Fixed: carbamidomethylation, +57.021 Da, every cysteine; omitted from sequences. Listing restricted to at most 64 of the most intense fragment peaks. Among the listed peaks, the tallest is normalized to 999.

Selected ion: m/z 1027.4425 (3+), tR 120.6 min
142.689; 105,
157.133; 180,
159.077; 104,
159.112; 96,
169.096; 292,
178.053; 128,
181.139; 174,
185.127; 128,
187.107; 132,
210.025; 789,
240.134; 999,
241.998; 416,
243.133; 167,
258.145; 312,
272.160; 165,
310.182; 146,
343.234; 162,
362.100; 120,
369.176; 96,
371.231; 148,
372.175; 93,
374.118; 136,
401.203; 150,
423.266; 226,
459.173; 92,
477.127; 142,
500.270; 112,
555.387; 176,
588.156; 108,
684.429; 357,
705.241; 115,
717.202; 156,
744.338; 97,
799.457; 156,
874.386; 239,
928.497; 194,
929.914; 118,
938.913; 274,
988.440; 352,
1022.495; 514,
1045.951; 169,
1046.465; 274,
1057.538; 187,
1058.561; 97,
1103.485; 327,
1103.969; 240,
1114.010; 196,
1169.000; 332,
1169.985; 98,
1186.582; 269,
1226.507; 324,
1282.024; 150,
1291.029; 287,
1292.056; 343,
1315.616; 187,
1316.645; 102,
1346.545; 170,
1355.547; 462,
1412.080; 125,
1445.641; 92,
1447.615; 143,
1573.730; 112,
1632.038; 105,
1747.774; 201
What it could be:
  VSALEEDMDDVESSEEEEEEDEK(+4.03)LER(+6.02) (99%)
Mods: a SILAC label on K23 and a heavy SILAC label on R26
Elemental formula: C116[13C]6H188[2H]4N30O60S
Calculated mass: 3079.3068 Da
Mass error: -0.4 ppm
Explained intensity: 71%
Bonds covered: 22 of 25
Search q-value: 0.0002
Protein match: Pre-mRNA-splicing factor 38A (PRPF38A, Q8NAV1)
Position in protein: 181-206
Order not shown by the fragments: V1-S2
Interpreted peaks:
142.689; 105 <unknown>,
157.133; 180 <int. AL-CO>,
159.077; 104 <int. SA>,
159.112; 96 <a2+>,
169.096; 292 <b2-H2O+>,
178.053; 128 <unknown>,
181.139; 174 <y1+>,
185.127; 128 <int. AL>,
187.107; 132 <b2+>,
210.025; 789 <unknown>,
240.134; 999 <b3-H2O+>,
241.998; 416 <unknown>,
243.133; 167 <int. LE>,
258.145; 312 <b3+>,
272.160; 165 <int. SAL>,
310.182; 146 <y2+>,
343.234; 162 <a4+>,
362.100; 120 <int. DMD>,
369.176; 96 <unknown>,
371.231; 148 <b4+>,
372.175; 93 <int. LEE>,
374.118; 136 <int. EED>,
401.203; 150 <int. SALE>,
423.266; 226 <y3+>,
459.173; 92 <int. DDVE>,
477.127; 142 <int. DMDD>,
500.270; 112 <b5+>,
555.387; 176 <y4+>,
588.156; 108 <unknown>,
684.429; 357 <y5+>,
705.241; 115 <unknown>,
717.202; 156 <unknown>,
744.338; 97 <b7+>,
799.457; 156 <y6+>,
874.386; 239 <y14++>,
928.497; 194 <y7+>,
929.914; 118 <y15-H2O++>,
938.913; 274 <y15++>,
988.440; 352 <y16++>,
1022.495; 514 <unknown>,
1045.951; 169 <y17++>,
1046.465; 274 <unknown>,
1057.538; 187 <y8+>,
1058.561; 97 <unknown>,
1103.485; 327 <y18++>,
1103.969; 240 <unknown>,
1114.010; 196 <unknown>,
1169.000; 332 <y19++>,
1169.985; 98 <unknown>,
1186.582; 269 <y9+>,
1226.507; 324 <y20++>,
1282.024; 150 <y21-H2O++>,
1291.029; 287 <y21++>,
1292.056; 343 <unknown>,
1315.616; 187 <y10+>,
1316.645; 102 <unknown>,
1346.545; 170 <y22-H2O++>,
1355.547; 462 <y22++>,
1412.080; 125 <y23++>,
1445.641; 92 <unknown>,
1447.615; 143 <y24++>,
1573.730; 112 <y12+>,
1632.038; 105 <unknown>,
1747.774; 201 <y14+>

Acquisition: Sample origin: Homo sapiens. Sample details: strain: HEK293T; material: cells; extract: FLAG pull-down of PP7-tagged RNA. For digestion, trypsin was used. The fragmentation method was HCD, and the measurements were made on Orbitrap Fusion.